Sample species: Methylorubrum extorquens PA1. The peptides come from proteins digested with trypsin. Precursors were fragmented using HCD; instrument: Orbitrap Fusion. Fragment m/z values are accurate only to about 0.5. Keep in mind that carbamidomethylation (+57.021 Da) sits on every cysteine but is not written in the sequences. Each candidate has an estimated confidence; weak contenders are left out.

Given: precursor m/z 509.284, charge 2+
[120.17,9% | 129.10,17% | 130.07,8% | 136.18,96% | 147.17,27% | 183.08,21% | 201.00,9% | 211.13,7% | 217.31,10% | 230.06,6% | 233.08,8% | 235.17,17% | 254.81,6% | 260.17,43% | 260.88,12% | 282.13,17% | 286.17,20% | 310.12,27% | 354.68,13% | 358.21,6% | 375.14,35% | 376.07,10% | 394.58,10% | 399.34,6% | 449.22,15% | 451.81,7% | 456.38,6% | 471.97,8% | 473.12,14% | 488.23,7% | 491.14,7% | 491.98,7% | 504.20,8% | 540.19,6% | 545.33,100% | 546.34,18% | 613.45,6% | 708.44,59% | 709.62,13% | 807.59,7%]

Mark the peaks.
  147.17 y_1 +K
  260.17 y_2 +I
  375.14 y_3 +D
  488.23 y_4 +I
  545.33 y_5 +G
  708.44 y_6 +Y
  354.68 y_6 2+
  807.59 y_7 +V
  211.13 b_2 +(-17.03)-QV
  310.12 b_3 +V
  473.12 b_4 +Y
  129.10 y_1-H2O
  358.21 y_3-NH3
  456.38 b_4-NH3
  183.08 a_2
  282.13 a_3
  136.18 immonium Y
  376.07 y_3 isotope
  546.34 y_5 isotope
  709.62 y_6 isotope

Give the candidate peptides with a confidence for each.
(-17.03)-QVVYGIDIK (firm)

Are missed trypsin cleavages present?
No.